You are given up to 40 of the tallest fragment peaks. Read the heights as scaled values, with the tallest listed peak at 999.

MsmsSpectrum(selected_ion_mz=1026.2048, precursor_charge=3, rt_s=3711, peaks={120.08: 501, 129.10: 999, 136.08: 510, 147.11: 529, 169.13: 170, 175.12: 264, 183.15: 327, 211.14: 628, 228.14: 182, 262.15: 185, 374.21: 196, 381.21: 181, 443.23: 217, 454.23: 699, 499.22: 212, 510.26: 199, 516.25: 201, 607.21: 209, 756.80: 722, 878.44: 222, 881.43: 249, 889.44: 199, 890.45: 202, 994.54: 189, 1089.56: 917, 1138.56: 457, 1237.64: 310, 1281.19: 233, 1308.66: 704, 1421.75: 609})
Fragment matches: 147.11: y1 | 381.21: y3 | 510.26: y4 | 881.43: y7 | 1138.56: y9 | 1237.64: y10 | 1308.66: y11 | 1421.75: y12 | 994.54: y17++ | 1281.19: y22++ | 516.25: b5 | 889.44: b8 | 1089.56: b10 | 129.10: y1-H2O | 499.22: b5-NH3 | 183.15: int(PL-CO) | 211.14: int(PL) | 228.14: int(NI) | 374.21: int(PLY) | 454.23: int(DQPL) | 120.08: immonium F | 136.08: immonium Y | 890.45: b8 M+1
Leading candidate: SKGDQPLYSIPIENILAVEKLEEESFK
Confidence: fairly high
Formula: C139H222N32O46; Mass error: -2.9 ppm; Protein: Ras GTPase-activating protein 3 (RASA3, Q14644); Position in protein: 615-641; Observed mass: 3075.593 Da; Order not shown by the fragments: S1-Q5, P6-Y8, S9-I10, P11-I15, E19-K20, L21-E23, S25-F26

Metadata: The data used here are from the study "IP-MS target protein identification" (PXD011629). The digesting enzyme was trypsin. For these spectra the fragmentation method was HCD.